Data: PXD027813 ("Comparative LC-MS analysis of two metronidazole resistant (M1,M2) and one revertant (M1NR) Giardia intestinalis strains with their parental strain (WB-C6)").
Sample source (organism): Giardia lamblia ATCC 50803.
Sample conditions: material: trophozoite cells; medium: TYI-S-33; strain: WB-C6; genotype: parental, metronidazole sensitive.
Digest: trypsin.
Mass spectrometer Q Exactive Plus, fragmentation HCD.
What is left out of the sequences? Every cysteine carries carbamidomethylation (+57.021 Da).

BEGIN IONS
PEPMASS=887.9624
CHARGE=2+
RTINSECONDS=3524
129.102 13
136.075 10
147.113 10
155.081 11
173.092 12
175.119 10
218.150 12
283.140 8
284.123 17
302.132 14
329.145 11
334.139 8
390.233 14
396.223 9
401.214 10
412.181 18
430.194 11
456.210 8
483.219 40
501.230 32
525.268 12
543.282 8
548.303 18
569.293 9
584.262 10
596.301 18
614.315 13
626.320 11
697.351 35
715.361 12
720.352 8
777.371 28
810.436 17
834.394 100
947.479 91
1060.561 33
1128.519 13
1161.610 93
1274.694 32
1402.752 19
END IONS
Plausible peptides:
1. ATEAGAITIIGGGDSATAAK (99%)
Modified residues: none | Chemical formula: C74H127N21O29 | Monoisotopic mass: 1773.9109 Da | Precursor error: -0.3 ppm | Matched intensity: 85% | Bond coverage: 15 of 19 | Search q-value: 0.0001 | Order not fixed by the main ion series: A1-T2, G13-D14, S15-A16, T17-A18
Ions assigned:
y1-H2O: 129.10
y1: 147.11
b2-H2O: 155.08
b2: 173.09
y2: 218.15
b3-H2O: 284.12
b3: 302.13
int. EAGA: 329.15
y4: 390.23
b5-H2O: 412.18
b5: 430.19
b6-H2O: 483.22
b6: 501.23
y6: 548.30
b7-H2O: 596.30
b7: 614.32
b8-H2O: 697.35
b8: 715.36
y8: 720.35
y9: 777.37
b9-H2O: 810.44
y10: 834.39
y11: 947.48
y12: 1060.56
y13: 1161.61
y14: 1274.69
y16: 1402.75